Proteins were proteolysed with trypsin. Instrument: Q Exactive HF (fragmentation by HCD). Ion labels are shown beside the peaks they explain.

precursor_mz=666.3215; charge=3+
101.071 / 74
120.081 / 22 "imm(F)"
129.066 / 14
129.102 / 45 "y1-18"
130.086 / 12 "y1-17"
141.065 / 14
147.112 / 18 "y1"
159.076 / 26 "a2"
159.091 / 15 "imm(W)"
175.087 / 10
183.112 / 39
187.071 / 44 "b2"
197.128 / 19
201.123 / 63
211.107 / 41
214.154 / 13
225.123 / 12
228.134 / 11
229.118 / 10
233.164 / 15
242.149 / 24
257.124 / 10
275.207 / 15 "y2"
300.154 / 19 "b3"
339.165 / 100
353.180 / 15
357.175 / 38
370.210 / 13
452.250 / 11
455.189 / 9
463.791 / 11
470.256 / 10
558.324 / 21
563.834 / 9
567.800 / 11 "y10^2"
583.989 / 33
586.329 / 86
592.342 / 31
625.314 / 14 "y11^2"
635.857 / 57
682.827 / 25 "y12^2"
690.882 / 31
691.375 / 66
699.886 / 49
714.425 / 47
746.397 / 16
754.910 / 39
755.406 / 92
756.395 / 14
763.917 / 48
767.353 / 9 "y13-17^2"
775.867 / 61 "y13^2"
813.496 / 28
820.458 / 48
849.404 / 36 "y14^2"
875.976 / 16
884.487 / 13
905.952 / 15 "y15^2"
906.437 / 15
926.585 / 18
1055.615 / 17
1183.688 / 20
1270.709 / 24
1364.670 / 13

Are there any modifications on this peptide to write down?
No modifications to list.

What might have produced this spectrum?
* GELFWDDGESKDTIEKK (high)

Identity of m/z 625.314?
Assignment for m/z 625.314: y11^2, i.e. the last 11 residues (DGESKDTIEKK), charge 2+.

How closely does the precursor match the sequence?
theoretical_mz=666.3215; error=+0.1 ppm.

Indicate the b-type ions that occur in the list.
b2 and b3.

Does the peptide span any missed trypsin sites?
Missed after K11 and K16; count 2.